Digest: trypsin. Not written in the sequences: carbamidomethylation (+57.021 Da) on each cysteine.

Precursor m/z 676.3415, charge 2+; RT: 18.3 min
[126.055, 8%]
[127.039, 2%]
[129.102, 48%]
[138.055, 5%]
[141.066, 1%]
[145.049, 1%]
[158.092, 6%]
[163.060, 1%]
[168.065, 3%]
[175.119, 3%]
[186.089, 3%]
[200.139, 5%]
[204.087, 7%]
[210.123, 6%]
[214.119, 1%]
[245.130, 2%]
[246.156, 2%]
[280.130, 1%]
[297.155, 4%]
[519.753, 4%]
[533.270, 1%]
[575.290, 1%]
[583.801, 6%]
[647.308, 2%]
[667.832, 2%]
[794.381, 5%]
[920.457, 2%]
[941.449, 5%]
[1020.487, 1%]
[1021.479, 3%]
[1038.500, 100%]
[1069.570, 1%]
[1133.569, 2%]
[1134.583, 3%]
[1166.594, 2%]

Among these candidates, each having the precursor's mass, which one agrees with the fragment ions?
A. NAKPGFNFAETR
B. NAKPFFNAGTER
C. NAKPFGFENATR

B, i.e. NAKPFFNAGTER.

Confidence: 99%
Fragment ions: [(1038.500, "y9"), (583.801, "y10++"), (158.092, "a2"), (794.381, "y7"), (941.449, "y8"), (200.139, "int AK"), (297.155, "b3-NH3"), (519.753, "y9++"), (186.089, "b2"), (175.119, "y1"), (1021.479, "y9-NH3"), (647.308, "y6"), (1166.594, "y10"), (667.832, "prec-NH3++"), (245.130, "int PF"), (575.290, "y10-NH3++"), (1020.487, "y9-H2O"), (533.270, "y5")]